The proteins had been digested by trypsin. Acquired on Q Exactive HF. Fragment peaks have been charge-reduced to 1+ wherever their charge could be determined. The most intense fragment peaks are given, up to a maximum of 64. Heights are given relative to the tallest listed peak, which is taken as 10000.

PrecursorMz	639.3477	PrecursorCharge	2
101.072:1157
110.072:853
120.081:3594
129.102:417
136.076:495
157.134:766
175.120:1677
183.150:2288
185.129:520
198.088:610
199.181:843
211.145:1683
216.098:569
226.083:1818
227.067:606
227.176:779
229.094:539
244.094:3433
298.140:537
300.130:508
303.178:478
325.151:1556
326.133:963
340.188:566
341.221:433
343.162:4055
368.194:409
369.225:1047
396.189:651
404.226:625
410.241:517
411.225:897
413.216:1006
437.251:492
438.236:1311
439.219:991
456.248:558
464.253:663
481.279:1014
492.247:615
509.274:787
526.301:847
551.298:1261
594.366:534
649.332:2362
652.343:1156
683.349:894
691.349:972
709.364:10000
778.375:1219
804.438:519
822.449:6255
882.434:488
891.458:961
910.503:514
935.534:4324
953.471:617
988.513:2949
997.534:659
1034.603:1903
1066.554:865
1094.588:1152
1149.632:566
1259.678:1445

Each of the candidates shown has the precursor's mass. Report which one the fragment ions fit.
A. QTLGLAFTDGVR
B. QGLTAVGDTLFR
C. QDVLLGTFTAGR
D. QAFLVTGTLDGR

QDVLLGTFTAGR, candidate C. b and y ions matched to peaks: 2 for A, 3 for B, 13 for C and 2 for D.

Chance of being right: 0.99
Marked peaks: a(1) = 101.072; immonium F = 120.081; y(1) = 175.120; LL-CO internal = 199.181; a(2) = 216.098; b(2)-H2O = 226.083; b(2)-NH3 = 227.067; LL internal = 227.176; b(2) = 244.094; y(3) = 303.178; b(3)-H2O = 325.151; b(3)-NH3 = 326.133; b(3) = 343.162; y(4) = 404.226; b(4)-H2O = 438.236; b(4)-NH3 = 439.219; b(4) = 456.248; y(5) = 551.298; y(6) = 652.343; y(7)-H2O = 691.349; y(7) = 709.364; y(8)-H2O = 804.438; y(8) = 822.449; y(9) = 935.534; y(10) = 1034.603; y(11) = 1149.632